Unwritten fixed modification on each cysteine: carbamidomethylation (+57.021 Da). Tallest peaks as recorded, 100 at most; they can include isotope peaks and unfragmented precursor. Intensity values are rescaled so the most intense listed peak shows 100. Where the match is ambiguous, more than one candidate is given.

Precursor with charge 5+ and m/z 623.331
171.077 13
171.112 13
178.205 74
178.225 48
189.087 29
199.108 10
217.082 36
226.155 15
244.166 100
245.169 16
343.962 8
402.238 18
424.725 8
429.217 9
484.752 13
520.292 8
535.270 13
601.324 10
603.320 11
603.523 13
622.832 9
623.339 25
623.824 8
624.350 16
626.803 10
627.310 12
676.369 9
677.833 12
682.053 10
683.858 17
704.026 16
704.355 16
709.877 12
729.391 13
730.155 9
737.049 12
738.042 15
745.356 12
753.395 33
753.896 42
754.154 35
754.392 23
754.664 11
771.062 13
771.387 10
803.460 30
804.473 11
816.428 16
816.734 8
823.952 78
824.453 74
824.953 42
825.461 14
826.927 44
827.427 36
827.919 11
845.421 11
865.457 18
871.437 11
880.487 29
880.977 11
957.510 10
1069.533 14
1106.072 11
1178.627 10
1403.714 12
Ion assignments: 244.166 = y2 | 803.460 = y7 | 402.238 = y7(2+) | 823.952 = y14(2+) | 880.487 = y15(2+) | 199.108 = b2 | 520.292 = b5 | 1069.533 = b10 | 535.270 = b10(2+) | 226.155 = y2-H2O | 171.112 = a2 | 245.169 = y2 M+1 | 824.453 = y14(2+) M+1 | 824.953 = y14(2+) M+2 | 825.461 = y14(2+) M+3
Suggested sequence: TPALHFTSVDFHLPSREFQVPTFTIPK (fairly confident)
Elemental formula: C147H218N36O39
Calculated monoisotopic mass: 3111.6182 Da
Bond coverage: 7 of 26
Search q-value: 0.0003

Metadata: Biological source: Macaca mulatta. Enzyme: trypsin. Fragmentation by HCD; spectra measured on Orbitrap Fusion Lumos.